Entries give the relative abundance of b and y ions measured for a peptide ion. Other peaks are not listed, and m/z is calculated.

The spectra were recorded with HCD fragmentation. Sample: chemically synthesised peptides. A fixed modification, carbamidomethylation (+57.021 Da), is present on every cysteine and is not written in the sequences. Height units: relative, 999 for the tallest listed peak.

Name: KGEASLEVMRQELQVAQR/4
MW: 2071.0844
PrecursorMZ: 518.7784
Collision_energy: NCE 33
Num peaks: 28
175.119 370 y1+
186.124 30 b2+
187.611 40 y3++
237.145 40 y4++
301.174 20 y5++
303.178 190 y2+
315.166 50 b3+
358.185 40 b7++
374.215 899 y3+
386.203 90 b4+
453.563 10 b12+++
473.283 899 y4+
491.257 20 b13+++
496.265 20 y12+++
551.290 180 b10++
564.318 70 y9++
586.320 330 b6+
601.342 450 y5+
615.319 130 b11++
629.838 320 y10++
679.372 380 y11++
679.840 999 b12++
715.362 240 b7+
736.382 360 b13++
743.893 160 y12++
800.412 170 b14++
814.430 40 b8+
885.464 20 b16++

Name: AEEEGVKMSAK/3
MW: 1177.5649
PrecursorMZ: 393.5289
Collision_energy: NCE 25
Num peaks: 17
147.113 110 y1+
201.087 300 b2+
218.150 40 y2+
282.662 30 y5++
305.182 60 y3+
330.130 20 b3+
332.197 10 y6++
360.707 180 y7++
425.229 170 y8++
436.222 120 y4+
489.750 999 y9++
554.271 809 y10++
564.317 170 y5+
663.386 30 y6+
720.407 200 y7+
849.450 70 y8+
961.430 20 b9+

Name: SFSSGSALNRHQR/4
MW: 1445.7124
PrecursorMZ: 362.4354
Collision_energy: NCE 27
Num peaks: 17
175.119 150 y1+
220.622 20 y3++
235.108 100 b2+
298.672 20 y4++
298.839 20 y7+++
303.178 40 y2+
327.849 30 y8+++
346.857 20 y9+++
355.694 160 y5++
375.867 30 y10+++
412.236 390 y6++
440.236 60 y3+
447.754 310 y7++
491.270 280 y8++
519.781 999 y9++
563.297 529 y10++
606.813 110 y11++

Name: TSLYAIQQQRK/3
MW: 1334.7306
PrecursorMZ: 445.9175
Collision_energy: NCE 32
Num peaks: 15
147.113 60 y1+
189.087 400 b2+
302.171 20 b3+
303.214 100 y2+
344.198 140 y5++
400.741 410 y6++
436.259 689 y7++
517.791 999 y8++
559.331 450 y4+
574.333 320 y9++
617.849 180 y10++
687.390 779 y5+
800.474 400 y6+
871.511 480 y7+
1034.574 130 y8+

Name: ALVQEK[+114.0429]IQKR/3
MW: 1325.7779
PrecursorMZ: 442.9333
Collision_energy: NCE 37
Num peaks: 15
175.119 679 y1+
185.128 549 b2+
284.197 20 b3+
303.214 340 y2+
393.751 180 y5++
431.272 799 y3+
448.764 10 b7++
458.272 130 y6++
522.301 190 y7++
544.357 879 y4+
571.836 320 y8++
628.378 20 y9++
786.494 509 y5+
915.537 999 y6+
1043.596 230 y7+

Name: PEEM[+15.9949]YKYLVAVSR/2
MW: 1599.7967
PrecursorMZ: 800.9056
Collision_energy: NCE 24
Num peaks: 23
175.119 264 y1+
227.103 118 b2+
262.151 147 y2+
356.145 118 b3+
361.219 59 y3+
432.257 206 y4+
503.181 118 b4+
531.325 118 y5+
623.337 147 y10++
644.409 176 y6+
666.244 147 b5+
687.858 999 y11++
752.379 235 y12++
794.339 176 b6+
807.472 411 y7+
935.567 176 y8+
957.402 88 b7+
1070.486 88 b8+
1098.631 147 y9+
1169.555 118 b9+
1240.592 59 b10+
1339.660 88 b11+
1374.709 88 y11+

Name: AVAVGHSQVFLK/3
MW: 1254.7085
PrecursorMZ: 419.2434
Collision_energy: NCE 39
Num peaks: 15
147.113 999 y1+
171.113 899 b2+
242.150 60 b3+
260.197 519 y2+
407.265 370 y3+
425.233 10 b9++
429.745 200 y7++
458.256 200 y8++
506.334 170 y4+
507.790 60 y9++
543.309 20 y10++
634.392 90 y5+
721.424 529 y6+
858.483 70 y7+
915.505 210 y8+